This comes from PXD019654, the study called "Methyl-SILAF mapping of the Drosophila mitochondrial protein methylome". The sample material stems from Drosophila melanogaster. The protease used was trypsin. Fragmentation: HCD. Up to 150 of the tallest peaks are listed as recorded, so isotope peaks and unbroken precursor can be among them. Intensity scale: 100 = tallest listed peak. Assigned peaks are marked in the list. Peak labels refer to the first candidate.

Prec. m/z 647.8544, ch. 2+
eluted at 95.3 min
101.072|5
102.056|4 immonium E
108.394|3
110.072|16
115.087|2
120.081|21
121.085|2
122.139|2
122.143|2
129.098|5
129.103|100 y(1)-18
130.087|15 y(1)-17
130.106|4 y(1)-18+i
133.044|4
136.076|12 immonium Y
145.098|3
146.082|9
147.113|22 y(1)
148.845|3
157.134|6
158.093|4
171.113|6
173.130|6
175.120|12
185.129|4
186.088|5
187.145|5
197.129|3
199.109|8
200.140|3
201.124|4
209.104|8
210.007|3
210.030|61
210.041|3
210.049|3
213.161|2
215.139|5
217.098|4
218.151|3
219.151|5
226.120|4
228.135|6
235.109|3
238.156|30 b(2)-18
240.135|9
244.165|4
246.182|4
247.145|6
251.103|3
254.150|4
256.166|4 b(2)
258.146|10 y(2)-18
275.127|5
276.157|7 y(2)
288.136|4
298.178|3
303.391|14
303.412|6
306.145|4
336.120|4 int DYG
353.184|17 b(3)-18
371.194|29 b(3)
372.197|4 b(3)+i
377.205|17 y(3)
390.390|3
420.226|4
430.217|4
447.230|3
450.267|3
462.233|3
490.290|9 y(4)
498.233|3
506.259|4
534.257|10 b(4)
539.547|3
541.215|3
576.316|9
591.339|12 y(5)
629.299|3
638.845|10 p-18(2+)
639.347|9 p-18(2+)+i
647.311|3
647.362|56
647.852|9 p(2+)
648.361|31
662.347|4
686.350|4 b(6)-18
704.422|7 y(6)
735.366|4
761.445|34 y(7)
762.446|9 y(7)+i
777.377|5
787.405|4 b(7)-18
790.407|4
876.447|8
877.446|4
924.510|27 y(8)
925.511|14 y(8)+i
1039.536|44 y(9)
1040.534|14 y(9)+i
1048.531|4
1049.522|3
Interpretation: (fo)-VKDYGLTLTEK
Conf.: 0.90
PTMs: formylation on the N-terminus; Theoretical neutral mass: 1293.6816 Da; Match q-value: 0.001; Protein: Voltage-dependent anion-selective channel (porin, Q94920); Protein positions: 63-73; Protein's organism: Drosophila melanogaster